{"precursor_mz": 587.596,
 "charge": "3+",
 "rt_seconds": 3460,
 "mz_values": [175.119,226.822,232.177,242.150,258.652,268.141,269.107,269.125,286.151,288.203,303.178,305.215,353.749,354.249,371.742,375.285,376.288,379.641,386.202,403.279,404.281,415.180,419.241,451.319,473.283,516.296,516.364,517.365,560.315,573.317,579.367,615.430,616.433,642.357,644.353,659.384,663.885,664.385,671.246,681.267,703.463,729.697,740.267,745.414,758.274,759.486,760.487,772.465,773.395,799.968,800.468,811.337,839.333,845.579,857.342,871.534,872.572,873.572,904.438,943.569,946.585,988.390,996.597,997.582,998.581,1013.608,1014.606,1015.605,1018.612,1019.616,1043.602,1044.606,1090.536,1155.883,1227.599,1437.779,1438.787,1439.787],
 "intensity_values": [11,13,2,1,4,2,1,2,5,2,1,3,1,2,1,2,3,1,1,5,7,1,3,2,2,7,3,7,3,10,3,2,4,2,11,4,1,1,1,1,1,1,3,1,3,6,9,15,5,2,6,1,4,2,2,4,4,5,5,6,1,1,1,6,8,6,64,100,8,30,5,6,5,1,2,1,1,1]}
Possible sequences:
1. TGDEMHSVMEAGPMLR (0.99)
Mods: none | Residues the ladder does not order: T1-M5
Fragment matches:
y1+: 175.119
y2+: 288.203
y3+: 419.241
y4+: 516.296
y4++: 258.652
y5+: 573.317
y6+: 644.353
y7+: 773.395
y8+: 904.438
y10+: 1090.536
y11+: 1227.599
b6+: 671.246
b7+: 758.274
b7++: 379.641
b8+: 857.342
b9+: 988.390
b7-H2O+: 740.267
b8-H2O+: 839.333

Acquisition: The digestion used trypsin. The measurements were made on Orbitrap Fusion Lumos.